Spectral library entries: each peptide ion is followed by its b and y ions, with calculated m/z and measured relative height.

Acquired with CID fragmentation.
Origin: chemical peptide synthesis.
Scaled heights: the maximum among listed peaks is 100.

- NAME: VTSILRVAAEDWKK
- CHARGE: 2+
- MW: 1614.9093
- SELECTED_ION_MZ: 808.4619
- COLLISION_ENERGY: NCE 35
idx|Ion m/z|rel. int.|label
1|275.208|3.85|y2+
2|288.155|0.39|b3+
3|385.250|1.90|b7++
4|401.239|0.61|b4+
5|424.219|0.68|y7++
6|456.287|2.19|b9++
7|461.287|29.13|y3+
8|514.324|1.46|b5+
9|551.804|1.25|y9++
10|576.314|11.91|y4+
11|578.322|1.50|b11++
12|608.346|3.55|y10++
13|670.425|8.22|b6+
14|671.362|4.78|b12++
15|705.357|9.54|y5+
16|708.404|7.37|y12++
17|735.409|17.46|b13++
18|769.493|15.45|b7+
19|776.394|57.47|y6+
20|840.530|20.02|b8+
21|847.431|3.53|y7+
22|911.567|15.59|b9+
23|946.499|6.72|y8+
24|1040.610|32.01|b10+
25|1102.600|3.37|y9+
26|1155.637|100.00|b11+
27|1215.684|3.27|y10+
28|1328.769|1.30|y11+
29|1341.716|37.60|b12+
30|1415.801|1.24|y12+
31|1469.811|20.57|b13+
32|1516.848|0.16|y13+
$$$$

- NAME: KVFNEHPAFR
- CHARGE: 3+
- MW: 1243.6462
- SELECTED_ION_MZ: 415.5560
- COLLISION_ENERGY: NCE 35
idx|Ion m/z|rel. int.|label
1|175.119|2.18|y1+
2|197.116|0.52|y3++
3|228.171|1.07|b2+
4|245.642|48.32|y4++
5|309.666|0.20|b5++
6|314.172|5.84|y5++
7|322.187|4.64|y2+
8|375.239|0.70|b3+
9|378.195|27.32|b6++
10|378.693|27.32|y6++
11|393.224|12.74|y3+
12|426.722|0.49|b7++
13|435.714|6.12|y7++
14|462.240|1.34|b8++
15|489.282|1.31|b4+
16|490.277|63.72|y4+
17|509.249|49.44|y8++
18|535.775|1.22|b9++
19|558.783|100.00|y9++
20|618.325|5.01|b5+
21|627.336|8.70|y5+
22|755.383|14.20|b6+
23|756.379|8.24|y6+
24|870.422|2.05|y7+
$$$$

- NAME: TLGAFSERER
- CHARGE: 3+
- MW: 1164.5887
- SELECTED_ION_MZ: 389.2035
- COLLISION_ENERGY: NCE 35
idx|Ion m/z|rel. int.|label
1|152.584|0.07|y2++
2|175.119|0.52|y1+
3|215.139|18.51|b2+
4|230.635|0.25|y3++
5|272.160|0.64|b3+
6|295.156|0.11|y4++
7|304.162|0.17|y2+
8|338.672|0.33|y5++
9|343.198|0.49|b4+
10|412.206|2.57|y6++
11|447.725|2.23|y7++
12|460.263|0.46|y3+
13|476.236|100.00|y8++
14|490.266|0.42|b5+
15|496.246|0.46|b9++
16|532.778|3.19|y9++
17|577.298|0.03|b6+
18|706.341|0.06|b7+
19|894.443|0.03|y7+
$$$$

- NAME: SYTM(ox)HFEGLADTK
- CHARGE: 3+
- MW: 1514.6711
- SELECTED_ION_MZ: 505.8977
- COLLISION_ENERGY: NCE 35
idx|Ion m/z|rel. int.|label
1|147.113|0.21|y1+
2|182.097|0.03|y3++
3|248.160|24.56|y2+
4|251.103|9.36|b2+
5|274.158|0.27|y5++
6|302.669|0.23|y6++
7|318.626|0.12|b5++
8|352.150|0.98|b3+
9|363.187|0.42|y3+
10|367.190|0.29|y7++
11|392.160|0.61|b6++
12|434.225|3.39|y4+
13|440.724|2.84|y8++
14|456.681|4.67|b7++
15|485.192|2.22|b8++
16|499.186|0.83|b4+
17|509.254|0.52|y9++
18|541.734|3.68|b9++
19|547.309|0.90|y5+
20|577.253|1.33|b10++
21|582.771|5.65|y10++
22|604.330|6.48|y6+
23|633.295|100.00|y11++
24|634.766|32.01|b11++
25|636.245|5.81|b5+
26|685.290|0.61|b12++
27|714.827|3.45|y12++
28|733.373|1.53|y7+
29|783.313|0.51|b6+
30|880.441|0.40|y8+
31|912.356|0.96|b7+
32|969.377|0.36|b8+
33|1017.500|0.60|y9+
34|1082.461|0.03|b9+
$$$$

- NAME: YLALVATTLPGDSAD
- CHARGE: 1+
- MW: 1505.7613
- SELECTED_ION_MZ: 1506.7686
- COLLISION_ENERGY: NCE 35
idx|Ion m/z|rel. int.|label
1|461.276|3.09|b4+
2|464.162|0.32|y5+
3|560.344|5.92|b5+
4|561.215|58.20|y6+
5|631.381|10.93|b6+
6|674.299|33.98|y7+
7|732.429|5.24|b7+
8|775.347|11.43|y8+
9|833.477|27.91|b8+
10|876.395|16.91|y9+
11|946.561|100.00|b9+
12|947.432|27.27|y10+
13|1043.614|1.32|b10+
14|1046.500|6.78|y11+
15|1100.635|3.43|b11+
16|1159.584|11.54|y12+
17|1215.662|13.44|b12+
18|1230.621|4.91|y13+
19|1302.694|11.44|b13+
20|1343.705|0.38|y14+
21|1373.731|14.42|b14+
$$$$

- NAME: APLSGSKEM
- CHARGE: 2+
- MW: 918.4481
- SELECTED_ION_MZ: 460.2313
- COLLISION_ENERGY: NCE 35
idx|Ion m/z|rel. int.|label
1|150.058|5.70|y1+
2|169.097|18.32|b2+
3|276.128|0.31|y5++
4|279.101|2.95|y2+
5|282.181|17.26|b3+
6|321.184|0.49|b7++
7|369.213|13.18|b4+
8|376.186|19.34|y7++
9|385.706|11.82|b8++
10|407.196|4.33|y3+
11|424.713|100.00|y8++
12|426.235|4.31|b5+
13|494.228|5.44|y4+
14|513.267|1.66|b6+
15|551.249|40.14|y5+
16|638.281|78.71|y6+
17|641.362|14.12|b7+
18|751.365|39.72|y7+
19|770.404|19.45|b8+
20|848.418|2.11|y8+
$$$$